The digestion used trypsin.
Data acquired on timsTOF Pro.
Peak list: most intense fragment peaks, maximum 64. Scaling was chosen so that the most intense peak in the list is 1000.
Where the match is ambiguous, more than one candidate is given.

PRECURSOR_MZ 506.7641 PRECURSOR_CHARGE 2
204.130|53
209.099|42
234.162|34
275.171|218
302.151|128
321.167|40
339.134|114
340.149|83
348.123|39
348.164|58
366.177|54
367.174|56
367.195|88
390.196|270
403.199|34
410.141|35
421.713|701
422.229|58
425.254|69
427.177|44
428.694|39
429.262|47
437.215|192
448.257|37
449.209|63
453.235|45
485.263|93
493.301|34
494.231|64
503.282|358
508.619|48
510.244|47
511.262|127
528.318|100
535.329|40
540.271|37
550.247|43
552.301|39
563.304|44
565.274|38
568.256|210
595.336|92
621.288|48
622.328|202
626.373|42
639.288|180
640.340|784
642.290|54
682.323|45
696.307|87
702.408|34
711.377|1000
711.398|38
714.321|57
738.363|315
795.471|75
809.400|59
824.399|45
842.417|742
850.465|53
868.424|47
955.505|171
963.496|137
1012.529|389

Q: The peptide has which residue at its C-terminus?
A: K (lysine).

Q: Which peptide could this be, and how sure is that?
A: GIMAHIDAGK (confidence 0.99)

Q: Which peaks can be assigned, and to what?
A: 204.130 y2, 275.171 y3, 302.151 b3, 366.177 internal HID, 390.196 y4, 421.713 y8(2+), 437.215 internal AHID, 485.263 y5-H2O, 503.282 y5, 510.244 b5, 622.328 y6-H2O, 640.340 y6, 711.377 y7, 738.363 b7, 809.400 b8, 824.399 y8-H2O, 842.417 y8, 955.505 y9, 1012.529 precursor

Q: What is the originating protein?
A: Elongation factor G (fusA, B8H414), residues 14 to 23.

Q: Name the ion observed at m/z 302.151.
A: The ion observed at m/z 302.151 is b3. It represents the first 3 residues (GIM), charge 1+.

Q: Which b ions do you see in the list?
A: b3, b5, b7 and b8.